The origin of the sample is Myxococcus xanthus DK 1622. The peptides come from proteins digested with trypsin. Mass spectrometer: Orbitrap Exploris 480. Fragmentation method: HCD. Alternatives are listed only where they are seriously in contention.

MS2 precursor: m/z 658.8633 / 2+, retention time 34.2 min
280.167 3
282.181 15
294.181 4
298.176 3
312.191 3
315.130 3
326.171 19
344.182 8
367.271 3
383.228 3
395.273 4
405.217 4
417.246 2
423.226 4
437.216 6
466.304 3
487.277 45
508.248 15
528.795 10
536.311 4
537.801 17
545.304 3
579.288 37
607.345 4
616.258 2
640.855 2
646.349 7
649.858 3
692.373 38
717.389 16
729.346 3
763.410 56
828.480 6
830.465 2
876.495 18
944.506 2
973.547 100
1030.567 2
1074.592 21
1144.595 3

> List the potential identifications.
1. ELTPLALAAFDR, probability 99%

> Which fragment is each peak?
y9 = 973.547, y7 = 763.410, y9++ = 487.277, y6 = 692.373, y5 = 579.288, y10 = 1074.592, b3-H2O = 326.171, y8 = 876.495, y10++ = 537.801, y4 = 508.248, internal PLA = 282.181, y10-H2O++ = 528.795, b3 = 344.182, y3 = 437.216, b6-H2O = 607.345, b5-H2O = 536.311, b4-H2O = 423.226, internal LTP-H2O = 294.181, internal TPLA = 383.228, precursor-H2O++ = 649.858, internal PLALA = 466.304, internal LTP = 312.191
Probable second peptide in the scan: AETDAQLVAENIATQLER/3 at m/z 658.00, with y3 = 417.246, y4 = 545.304, b6 = 616.258, y5 = 646.349, y6 = 717.389, b7 = 729.346, y10 = 1144.595